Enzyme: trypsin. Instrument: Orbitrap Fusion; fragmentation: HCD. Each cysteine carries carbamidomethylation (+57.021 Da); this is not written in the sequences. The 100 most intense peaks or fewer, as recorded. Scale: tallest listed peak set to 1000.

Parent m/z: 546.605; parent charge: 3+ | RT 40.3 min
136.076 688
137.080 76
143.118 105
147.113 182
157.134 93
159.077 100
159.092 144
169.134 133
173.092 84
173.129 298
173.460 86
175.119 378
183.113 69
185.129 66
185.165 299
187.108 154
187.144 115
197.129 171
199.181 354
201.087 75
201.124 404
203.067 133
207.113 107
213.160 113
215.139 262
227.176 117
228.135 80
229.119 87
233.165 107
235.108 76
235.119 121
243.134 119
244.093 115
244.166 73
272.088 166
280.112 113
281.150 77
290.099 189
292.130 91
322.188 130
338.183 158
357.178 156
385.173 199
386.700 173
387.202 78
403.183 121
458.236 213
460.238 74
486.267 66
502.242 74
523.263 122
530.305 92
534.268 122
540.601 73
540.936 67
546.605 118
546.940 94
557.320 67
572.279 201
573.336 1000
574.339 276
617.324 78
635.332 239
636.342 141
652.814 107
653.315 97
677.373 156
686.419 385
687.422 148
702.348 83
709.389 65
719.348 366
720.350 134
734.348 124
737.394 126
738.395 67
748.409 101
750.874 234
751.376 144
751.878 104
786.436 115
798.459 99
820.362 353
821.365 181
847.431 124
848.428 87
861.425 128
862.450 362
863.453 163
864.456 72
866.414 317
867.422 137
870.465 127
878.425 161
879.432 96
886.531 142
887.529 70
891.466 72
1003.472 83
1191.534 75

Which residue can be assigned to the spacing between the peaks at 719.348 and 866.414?
Observed difference: 147.066. Matching residue: phenylalanine (F). Residue mass: 147.068.

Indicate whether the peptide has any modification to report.
Modifications to report: none.

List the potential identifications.
HPVIGMHFFNPADR
Est. probability: 0.99

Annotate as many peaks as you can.
175.119 [y1] | 235.119 [b2] | 386.700 [b7^2] | 387.202 [b7^2 M+1] | 458.236 [y4] | 460.238 [b8^2] | 502.242 [y8^2] | 540.601 [p-18^3] | 540.936 [p-18^3 M+1] | 546.605 [p^3] | 546.940 [p^3 M+1] | 572.279 [y5] | 617.324 [b6-18] | 635.332 [b6] | 652.814 [y11^2] | 653.315 [y11^2 M+1] | 702.348 [y12^2] | 719.348 [y6] | 720.350 [y6 M+1] | 750.874 [y13^2] | 751.376 [y13^2 M+1] | 751.878 [y13^2 M+2] | 866.414 [y7] | 867.422 [y7 M+1] | 1003.472 [y8] | 1191.534 [y10]

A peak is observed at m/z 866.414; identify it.
The m/z 866.414 peak is y7, meaning the last 7 residues (FFNPADR), charge 1+.

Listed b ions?
b2, b6, b7 and b8.